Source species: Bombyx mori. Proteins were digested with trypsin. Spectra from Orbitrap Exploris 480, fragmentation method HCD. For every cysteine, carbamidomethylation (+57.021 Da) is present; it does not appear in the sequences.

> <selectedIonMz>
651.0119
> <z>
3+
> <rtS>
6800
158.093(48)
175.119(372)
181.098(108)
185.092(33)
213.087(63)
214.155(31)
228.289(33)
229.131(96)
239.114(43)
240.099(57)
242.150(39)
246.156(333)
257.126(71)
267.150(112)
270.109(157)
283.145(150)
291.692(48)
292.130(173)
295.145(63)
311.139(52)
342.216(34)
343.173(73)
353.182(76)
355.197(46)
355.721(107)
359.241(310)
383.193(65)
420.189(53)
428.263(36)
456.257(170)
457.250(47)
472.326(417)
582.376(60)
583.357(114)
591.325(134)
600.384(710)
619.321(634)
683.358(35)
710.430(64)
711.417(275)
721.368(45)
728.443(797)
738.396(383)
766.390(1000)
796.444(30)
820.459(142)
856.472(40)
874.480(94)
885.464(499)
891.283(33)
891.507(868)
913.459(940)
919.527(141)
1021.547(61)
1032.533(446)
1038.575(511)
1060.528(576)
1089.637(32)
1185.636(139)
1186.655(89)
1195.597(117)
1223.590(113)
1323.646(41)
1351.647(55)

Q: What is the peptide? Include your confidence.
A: RGEIYFFFYQQLLAR
Confidence: 0.99

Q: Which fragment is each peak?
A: b6 766.390, b7 913.459, y7 891.507, y6 728.443, y5 600.384, b5 619.321, b8 1060.528, y8 1038.575, a7 885.464, a8 1032.533, y4 472.326, a6 738.396, y1 175.119, y2 246.156, y3 359.241, y6-NH3 711.417, int(YQ) 292.130, b4 456.257, int(YF-CO) 283.145, y9 1185.636, a5 591.325, a9 1195.597, y5-NH3 583.357, b9 1223.590, int(FF-CO) 267.150, y2-NH3 229.131, y7-NH3 874.480, b3 343.173, int(QQ) 257.126, int(FF) 295.145, y8-NH3 1021.547, b10 1351.647, int(YQQ) 420.189, int(YF) 311.139, y1-NH3 158.093, a10 1323.646, int(QL) 242.150, a4 428.263, y3-NH3 342.216, int(QL-CO) 214.155

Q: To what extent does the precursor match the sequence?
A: Error -0.7 ppm vs. calculated m/z 651.0123.

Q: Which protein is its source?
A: Arylphorin (100862800, G9I6Y1), residues 258 to 272 (shared; other genes: 1).

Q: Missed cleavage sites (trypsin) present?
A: 1, C-terminal to R1.